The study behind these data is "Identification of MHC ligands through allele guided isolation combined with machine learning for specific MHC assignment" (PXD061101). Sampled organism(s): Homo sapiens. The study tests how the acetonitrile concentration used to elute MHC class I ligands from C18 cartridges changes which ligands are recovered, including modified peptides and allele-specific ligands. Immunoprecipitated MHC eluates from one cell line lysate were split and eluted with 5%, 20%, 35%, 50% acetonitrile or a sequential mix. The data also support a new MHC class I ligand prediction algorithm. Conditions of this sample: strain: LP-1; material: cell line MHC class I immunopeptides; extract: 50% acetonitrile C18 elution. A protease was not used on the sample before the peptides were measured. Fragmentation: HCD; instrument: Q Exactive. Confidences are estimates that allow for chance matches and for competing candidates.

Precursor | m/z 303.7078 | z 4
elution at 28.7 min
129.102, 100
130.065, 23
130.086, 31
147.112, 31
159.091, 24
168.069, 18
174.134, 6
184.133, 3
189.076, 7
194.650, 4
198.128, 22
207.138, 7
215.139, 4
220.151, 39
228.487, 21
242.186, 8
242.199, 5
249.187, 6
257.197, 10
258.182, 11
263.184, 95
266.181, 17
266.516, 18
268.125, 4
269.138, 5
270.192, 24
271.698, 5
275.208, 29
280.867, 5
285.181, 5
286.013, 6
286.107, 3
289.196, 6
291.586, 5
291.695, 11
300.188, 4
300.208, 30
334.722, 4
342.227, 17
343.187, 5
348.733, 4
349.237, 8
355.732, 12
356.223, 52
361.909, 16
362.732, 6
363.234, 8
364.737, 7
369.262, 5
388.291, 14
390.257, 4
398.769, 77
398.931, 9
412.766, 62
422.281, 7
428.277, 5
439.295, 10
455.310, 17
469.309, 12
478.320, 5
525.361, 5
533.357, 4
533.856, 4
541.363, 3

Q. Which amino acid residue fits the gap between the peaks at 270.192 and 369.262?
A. Measured gap 99.070 versus residue mass 99.068: a match to valine (V).

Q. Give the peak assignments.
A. 147.112: y1, 275.208: y2, 388.291: y3, 194.650: y3++, 422.281: y6++, 270.192: b2, 369.262: b3, 525.361: b4, 263.184: b4++, 356.223: b5++, 412.766: b6++, 469.309: b7++, 533.357: b8++, 129.102: y1-H2O, 130.086: y1-NH3, 257.197: y2-H2O, 258.182: y2-NH3, 242.199: a2, 242.186: int(LK), 343.187: int(RW), 159.091: imm(W), 533.856: b8++ isotope

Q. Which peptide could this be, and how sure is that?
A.
1. RLVRWLLKK | 99%

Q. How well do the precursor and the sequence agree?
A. Compared with the calculated m/z (303.7079), the error amounts to -0.4 ppm.

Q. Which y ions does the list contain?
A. y1, y2, y3 and y6.